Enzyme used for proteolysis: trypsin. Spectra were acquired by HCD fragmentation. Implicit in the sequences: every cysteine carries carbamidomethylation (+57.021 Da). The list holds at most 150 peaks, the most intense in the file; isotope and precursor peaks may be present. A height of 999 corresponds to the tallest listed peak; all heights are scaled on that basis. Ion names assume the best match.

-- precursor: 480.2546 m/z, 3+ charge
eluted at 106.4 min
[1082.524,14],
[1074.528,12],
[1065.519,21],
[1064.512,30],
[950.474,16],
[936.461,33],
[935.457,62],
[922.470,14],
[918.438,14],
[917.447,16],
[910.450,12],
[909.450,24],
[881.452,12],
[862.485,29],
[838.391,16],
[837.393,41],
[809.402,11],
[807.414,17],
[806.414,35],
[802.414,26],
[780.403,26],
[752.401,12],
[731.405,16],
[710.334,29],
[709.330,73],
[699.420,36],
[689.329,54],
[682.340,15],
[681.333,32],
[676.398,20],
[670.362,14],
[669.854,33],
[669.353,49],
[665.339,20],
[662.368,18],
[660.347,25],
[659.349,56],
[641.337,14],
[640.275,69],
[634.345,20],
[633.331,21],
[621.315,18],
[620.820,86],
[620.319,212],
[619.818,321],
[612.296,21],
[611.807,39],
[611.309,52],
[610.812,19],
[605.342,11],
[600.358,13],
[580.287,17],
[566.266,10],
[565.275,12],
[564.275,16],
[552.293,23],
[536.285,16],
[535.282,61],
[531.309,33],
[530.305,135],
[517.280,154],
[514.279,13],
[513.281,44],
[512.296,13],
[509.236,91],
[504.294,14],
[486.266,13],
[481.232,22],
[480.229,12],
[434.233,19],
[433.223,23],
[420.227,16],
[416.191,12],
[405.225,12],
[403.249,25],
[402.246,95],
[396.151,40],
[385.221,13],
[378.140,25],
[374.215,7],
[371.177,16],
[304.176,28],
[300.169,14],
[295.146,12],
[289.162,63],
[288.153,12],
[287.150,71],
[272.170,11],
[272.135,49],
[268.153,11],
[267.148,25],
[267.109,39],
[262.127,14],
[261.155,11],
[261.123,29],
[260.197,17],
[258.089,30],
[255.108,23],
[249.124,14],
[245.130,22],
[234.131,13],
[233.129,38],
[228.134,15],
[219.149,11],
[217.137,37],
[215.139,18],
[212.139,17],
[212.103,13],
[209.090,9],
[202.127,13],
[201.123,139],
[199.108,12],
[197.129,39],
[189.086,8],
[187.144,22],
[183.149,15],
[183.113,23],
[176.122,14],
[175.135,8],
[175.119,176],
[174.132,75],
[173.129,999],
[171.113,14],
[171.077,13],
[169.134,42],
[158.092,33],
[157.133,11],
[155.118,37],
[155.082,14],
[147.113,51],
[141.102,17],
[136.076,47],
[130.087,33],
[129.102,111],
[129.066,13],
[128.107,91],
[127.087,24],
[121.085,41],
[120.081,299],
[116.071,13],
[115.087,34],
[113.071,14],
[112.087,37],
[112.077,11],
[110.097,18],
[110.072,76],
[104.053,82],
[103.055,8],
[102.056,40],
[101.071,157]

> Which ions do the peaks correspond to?
175.12	y1+
289.16	y2+
402.25	y3+
530.31	y4+
659.35	y5+
806.41	y6+
935.46	y7+
619.82	y9++
669.35	y10++
201.12	b2+
504.29	b4+
633.33	b5+
780.40	b6+
909.45	b7+
158.09	y1-NH3+
272.14	y2-NH3+
385.22	y3-NH3+
512.30	y4-H2O+
513.28	y4-NH3+
641.34	y5-H2O+
917.45	y7-H2O+
918.44	y7-NH3+
1074.53	y8-NH3+
610.81	y9-H2O++
611.31	y9-NH3++
183.11	b2-H2O+
173.13	a2+
605.34	a5+
881.45	a7+
228.13	internal-LN
304.18	internal-FR
403.25	internal-VFR
433.22	internal-FRE
580.29	internal-FREF
101.07	immonium Q
102.06	immonium E
112.09	immonium R-NH3
120.08	immonium F
121.09	immonium F 13C
174.13	a2+ 13C
175.14	a2+ 13C2
176.12	y1+ 13C
202.13	b2+ 13C
531.31	y4+ 13C
611.81	y9-NH3++ 13C
620.32	y9++ 13C
620.82	y9++ 13C2
660.35	y5+ 13C
669.85	y10++ 13C
807.41	y6+ 13C
910.45	b7+ 13C
936.46	y7+ 13C

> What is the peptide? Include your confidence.
- TVFREFEQLNR (high, 99%)
Looks chimeric with: HEELMLGDPCLK, 3+, precursor 481.23. Ions: y1+ 147.11, y2+ 260.20, b2+ 267.11, b3+ 396.15, y3+ 420.23, b4+ 509.24, y4+ 517.28, b5+ 640.28, y6+ 689.33, y7+ 802.41